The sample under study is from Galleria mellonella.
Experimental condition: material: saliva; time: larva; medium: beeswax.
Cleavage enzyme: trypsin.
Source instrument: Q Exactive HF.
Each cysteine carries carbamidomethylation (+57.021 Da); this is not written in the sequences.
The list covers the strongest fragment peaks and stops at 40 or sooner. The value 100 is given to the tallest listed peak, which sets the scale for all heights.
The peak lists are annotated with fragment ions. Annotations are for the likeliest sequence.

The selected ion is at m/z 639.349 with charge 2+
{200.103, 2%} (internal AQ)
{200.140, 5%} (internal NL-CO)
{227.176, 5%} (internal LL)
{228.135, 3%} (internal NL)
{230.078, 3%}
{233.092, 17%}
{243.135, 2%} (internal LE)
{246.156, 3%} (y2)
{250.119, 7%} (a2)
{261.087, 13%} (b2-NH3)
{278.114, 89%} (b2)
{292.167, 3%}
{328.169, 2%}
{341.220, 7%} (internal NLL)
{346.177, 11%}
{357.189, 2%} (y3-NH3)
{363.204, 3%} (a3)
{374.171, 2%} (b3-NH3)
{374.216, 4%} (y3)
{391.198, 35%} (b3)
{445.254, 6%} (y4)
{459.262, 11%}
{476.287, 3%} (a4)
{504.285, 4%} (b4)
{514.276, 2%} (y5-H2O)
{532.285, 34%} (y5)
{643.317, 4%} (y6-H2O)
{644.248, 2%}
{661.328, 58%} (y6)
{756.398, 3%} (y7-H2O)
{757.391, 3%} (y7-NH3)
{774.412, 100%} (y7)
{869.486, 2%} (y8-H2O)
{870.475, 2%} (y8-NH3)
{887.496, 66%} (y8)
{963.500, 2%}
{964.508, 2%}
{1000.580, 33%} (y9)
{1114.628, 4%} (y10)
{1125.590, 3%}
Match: YNLLLESAQAR
Probability correct: 0.99
Runners-up: n/a
PTMs: none
Elemental formula: C56H92N16O18
Matched intensity: 90%
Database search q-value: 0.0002
Observed mass: 1276.683 Da
Residues the ladder does not order: A10-R11